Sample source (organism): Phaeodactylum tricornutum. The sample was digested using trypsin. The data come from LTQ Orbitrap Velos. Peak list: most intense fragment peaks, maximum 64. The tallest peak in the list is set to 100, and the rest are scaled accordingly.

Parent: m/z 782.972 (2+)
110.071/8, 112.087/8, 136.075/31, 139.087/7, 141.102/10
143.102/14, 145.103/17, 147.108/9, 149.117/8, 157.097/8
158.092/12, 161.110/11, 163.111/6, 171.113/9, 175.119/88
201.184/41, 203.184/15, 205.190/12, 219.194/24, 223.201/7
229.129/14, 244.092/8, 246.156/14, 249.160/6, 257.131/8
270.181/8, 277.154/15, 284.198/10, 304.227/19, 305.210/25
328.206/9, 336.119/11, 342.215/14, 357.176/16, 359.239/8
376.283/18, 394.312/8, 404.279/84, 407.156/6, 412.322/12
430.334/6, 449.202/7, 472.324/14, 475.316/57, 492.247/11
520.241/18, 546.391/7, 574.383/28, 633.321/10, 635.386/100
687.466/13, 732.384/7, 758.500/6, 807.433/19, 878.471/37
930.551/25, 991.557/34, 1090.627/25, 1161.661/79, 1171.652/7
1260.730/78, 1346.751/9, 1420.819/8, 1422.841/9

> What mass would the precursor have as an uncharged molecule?
1563.929 Da. Working: subtract the proton mass 1.00728 from the m/z, then multiply by 2.

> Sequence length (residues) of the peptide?
Residues: 12.

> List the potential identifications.
(itraq8)-VAVLAGDYLLAR, 99%

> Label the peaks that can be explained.
112.09  Imm-R-NH3
136.08  Imm-Y
158.09  y1-NH3
171.11  int AV
175.12  y1
229.13  y2-NH3
244.09  int AGD
246.16  y2
249.16  int YL-CO
277.15  int YL
284.20  int AVL
305.21  tag ion
336.12  int GDY
342.22  y3-NH3
357.18  int LAGD
359.24  y3
376.28  a1
404.28  b1
407.16  int AGDY
449.20  int GDYL
472.32  y4
475.32  b2
546.39  a3
574.38  b3
635.39  y5
687.47  b4
758.50  b5
807.43  y7
878.47  y8
930.55  b7
991.56  y9
1090.63  y10
1161.66  y11

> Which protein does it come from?
Uncharacterized protein (PHATRDRAFT_15180, B7G805), residues 94 to 105.

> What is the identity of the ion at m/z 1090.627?
The signal at m/z 1090.627 corresponds to y10, namely the last 10 residues (VLAGDYLLAR), charge 1+.

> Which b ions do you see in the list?
b1, b2, b3, b4, b5 and b7.

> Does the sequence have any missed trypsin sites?
Missed sites: 0.